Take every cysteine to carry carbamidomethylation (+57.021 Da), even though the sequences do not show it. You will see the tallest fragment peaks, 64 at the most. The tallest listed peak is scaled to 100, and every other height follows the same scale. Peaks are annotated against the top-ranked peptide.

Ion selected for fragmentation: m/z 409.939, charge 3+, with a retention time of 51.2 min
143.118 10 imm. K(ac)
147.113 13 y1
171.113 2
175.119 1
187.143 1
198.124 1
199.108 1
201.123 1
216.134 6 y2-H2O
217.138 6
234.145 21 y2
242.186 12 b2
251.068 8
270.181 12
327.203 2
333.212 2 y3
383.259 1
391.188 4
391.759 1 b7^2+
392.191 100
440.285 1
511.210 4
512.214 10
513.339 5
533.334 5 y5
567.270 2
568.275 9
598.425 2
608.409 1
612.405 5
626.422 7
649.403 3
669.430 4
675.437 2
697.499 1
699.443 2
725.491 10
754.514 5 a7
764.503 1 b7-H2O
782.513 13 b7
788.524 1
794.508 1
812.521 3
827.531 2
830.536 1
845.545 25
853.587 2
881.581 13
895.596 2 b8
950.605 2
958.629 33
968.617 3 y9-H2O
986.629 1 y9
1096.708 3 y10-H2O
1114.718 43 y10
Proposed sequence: IKLGLK(+42.01)SLVSK
Conf.: tentative
Close rivals: IKLGIK(+42.01)SLVSK - tentative
I/L variants: identical fragment masses.
Observed mass: 1226.795 Da

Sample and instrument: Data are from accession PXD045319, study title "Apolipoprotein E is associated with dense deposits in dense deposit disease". The sample was obtained from Homo sapiens. Sample details: material: laser-microdissected glomeruli (FFPE kidney biopsy); clinical group: C3 glomerulonephritis. enzyme=trypsin.